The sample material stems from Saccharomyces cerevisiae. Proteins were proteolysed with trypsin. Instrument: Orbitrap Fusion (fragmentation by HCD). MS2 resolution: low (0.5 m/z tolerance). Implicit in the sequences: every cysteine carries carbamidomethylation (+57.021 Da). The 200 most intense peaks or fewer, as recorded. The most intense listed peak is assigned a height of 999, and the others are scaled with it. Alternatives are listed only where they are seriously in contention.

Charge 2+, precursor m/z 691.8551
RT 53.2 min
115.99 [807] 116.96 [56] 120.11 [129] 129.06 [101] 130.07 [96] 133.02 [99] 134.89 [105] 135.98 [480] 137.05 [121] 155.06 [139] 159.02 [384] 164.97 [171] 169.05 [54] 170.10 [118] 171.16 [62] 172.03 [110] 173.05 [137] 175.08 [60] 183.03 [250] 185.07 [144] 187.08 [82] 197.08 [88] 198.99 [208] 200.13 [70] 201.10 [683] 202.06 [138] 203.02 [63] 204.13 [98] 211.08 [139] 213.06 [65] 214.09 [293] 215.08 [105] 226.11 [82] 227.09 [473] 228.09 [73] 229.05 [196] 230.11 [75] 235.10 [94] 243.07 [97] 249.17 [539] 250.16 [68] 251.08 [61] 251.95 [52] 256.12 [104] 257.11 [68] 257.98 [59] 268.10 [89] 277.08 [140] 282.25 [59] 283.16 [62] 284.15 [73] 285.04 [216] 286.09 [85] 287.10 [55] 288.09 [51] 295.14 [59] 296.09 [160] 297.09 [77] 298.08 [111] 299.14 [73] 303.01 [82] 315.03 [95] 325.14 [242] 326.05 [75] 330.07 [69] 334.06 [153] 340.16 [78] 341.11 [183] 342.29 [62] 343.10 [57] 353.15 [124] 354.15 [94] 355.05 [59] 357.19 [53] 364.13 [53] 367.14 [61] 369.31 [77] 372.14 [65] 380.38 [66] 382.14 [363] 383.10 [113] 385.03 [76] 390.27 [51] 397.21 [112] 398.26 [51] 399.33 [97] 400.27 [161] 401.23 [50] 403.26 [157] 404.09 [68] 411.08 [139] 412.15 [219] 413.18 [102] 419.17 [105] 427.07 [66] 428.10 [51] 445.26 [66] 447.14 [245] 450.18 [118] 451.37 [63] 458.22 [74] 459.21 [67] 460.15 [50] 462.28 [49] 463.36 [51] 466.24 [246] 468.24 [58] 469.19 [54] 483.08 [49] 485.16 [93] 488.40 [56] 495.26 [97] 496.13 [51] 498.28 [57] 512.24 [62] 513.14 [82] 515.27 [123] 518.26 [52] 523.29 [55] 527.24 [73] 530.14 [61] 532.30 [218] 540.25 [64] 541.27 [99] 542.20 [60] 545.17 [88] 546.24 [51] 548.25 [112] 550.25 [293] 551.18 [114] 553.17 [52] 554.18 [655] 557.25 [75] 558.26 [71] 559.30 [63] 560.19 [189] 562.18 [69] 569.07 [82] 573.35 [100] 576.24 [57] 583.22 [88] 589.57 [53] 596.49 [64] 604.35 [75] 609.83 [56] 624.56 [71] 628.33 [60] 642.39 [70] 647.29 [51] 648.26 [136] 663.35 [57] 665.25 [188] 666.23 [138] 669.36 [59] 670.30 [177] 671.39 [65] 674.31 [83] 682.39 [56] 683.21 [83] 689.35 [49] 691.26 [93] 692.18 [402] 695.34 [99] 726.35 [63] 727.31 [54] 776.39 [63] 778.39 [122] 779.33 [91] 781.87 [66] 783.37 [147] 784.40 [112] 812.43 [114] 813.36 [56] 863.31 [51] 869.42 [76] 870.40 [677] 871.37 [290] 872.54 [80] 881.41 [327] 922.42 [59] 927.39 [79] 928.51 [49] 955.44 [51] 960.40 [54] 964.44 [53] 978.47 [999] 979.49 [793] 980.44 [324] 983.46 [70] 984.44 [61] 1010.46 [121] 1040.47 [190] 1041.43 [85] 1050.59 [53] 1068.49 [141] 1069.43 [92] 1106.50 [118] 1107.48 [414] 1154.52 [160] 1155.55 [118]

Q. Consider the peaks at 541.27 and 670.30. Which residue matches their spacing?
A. Here the gap is 129.03, a match for glutamate (E) with its residue mass of 129.04.

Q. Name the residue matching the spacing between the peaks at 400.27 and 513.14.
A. Gap 112.87: leucine or isoleucine (L/I), residue mass 113.08.

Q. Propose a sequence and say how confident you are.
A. EVNGLSLEEAWK(+8.01), probability 99%

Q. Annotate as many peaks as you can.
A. 155.06 y1; 159.02 imm W; 201.10 a2; 211.08 b2-H2O; 229.05 b2; 315.03 a3; 325.14 b3-H2O; 341.11 y2; 382.14 b4-H2O; 400.27 b4; 401.23 b4 13C; 412.15 y3; 495.26 b5-H2O; 513.14 b5; 523.29 y4-H2O; 541.27 y4; 583.22 b6-NH3; 670.30 y5; 671.39 y5 13C; 695.34 b7-H2O; 783.37 y6; 870.40 y7; 871.37 y7 13C; 983.46 y8; 1040.47 y9; 1041.43 y9 13C; 1154.52 y10; 1155.55 y10 13C